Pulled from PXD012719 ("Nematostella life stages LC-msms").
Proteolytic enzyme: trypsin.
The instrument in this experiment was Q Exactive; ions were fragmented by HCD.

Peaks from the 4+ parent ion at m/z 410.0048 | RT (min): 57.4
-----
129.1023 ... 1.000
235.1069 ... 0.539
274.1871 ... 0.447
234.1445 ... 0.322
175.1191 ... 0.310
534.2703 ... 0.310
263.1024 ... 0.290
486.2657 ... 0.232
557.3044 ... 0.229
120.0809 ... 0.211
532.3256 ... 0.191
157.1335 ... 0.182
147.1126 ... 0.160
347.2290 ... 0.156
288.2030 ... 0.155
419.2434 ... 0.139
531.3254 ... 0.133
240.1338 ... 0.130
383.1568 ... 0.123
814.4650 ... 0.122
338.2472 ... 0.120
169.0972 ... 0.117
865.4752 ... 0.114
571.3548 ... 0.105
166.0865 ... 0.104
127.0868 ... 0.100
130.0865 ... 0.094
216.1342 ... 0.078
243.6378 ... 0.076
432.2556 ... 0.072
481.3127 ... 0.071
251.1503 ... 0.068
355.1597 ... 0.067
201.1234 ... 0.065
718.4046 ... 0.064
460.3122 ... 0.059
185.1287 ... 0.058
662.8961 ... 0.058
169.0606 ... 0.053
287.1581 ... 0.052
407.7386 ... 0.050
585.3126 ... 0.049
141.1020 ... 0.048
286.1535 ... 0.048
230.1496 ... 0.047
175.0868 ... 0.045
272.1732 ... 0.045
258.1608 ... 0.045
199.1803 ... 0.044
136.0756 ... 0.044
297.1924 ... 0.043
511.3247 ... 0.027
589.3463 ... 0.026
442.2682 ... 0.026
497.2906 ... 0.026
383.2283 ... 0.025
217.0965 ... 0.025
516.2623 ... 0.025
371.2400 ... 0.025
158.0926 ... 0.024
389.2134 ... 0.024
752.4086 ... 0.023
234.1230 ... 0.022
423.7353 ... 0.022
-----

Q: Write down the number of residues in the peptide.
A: It contains 16 residues.

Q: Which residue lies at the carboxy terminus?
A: Lysine, K.

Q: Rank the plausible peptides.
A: AIKPALTKPAADLISK
Probability: 99%

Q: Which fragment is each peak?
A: 147.1126: y1, 234.1445: y2, 347.2290: y3, 460.3122: y4, 814.4650: y8, 407.7386: y8++, 662.8961: y13++, 442.2682: y13+++, 185.1287: b2, 481.3127: b5, 589.3463: b12++, 129.1023: y1-H2O, 130.0865: y1-NH3, 216.1342: y2-H2O, 157.1335: a2

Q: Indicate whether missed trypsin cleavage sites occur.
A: None present.

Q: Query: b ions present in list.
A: b2, b5 and b12.

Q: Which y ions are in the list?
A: y1, y2, y3, y4, y8 and y13.

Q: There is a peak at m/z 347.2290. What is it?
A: m/z 347.2290 is labelled y3, which refers to the last 3 residues (ISK), charge 1+.